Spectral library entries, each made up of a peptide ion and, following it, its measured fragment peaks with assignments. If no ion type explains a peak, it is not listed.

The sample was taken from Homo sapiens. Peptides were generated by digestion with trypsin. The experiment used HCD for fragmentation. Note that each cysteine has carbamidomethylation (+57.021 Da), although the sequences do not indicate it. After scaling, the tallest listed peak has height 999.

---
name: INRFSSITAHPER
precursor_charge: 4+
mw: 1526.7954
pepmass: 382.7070
masses: [110.072,120.081,175.119,197.129,201.109,209.104,215.139,269.640,271.151,304.162,305.160,310.151,355.683,401.215,403.713,412.224,434.230,455.742,472.245,499.257,505.252,538.273,592.285,609.310,677.376,705.368,710.359,806.419]
heights: [570,250,258,96,58,52,87,267,49,41,74,54,170,999,32,44,49,48,438,41,53,278,210,203,79,149,313,77]
annotation: ["imm H","imm F","y1","int IT-H2O","y3++","int AH","int IT","y4++","int NR","y2","y5++","int TAH","y6++","y3","y7-NH3++","y7++","y11+++","y8++","y12+++","y9++","int NRFS","y4","y5-NH3","y5","a6","b6","y6","y7-NH3"]
Probability correct: 99%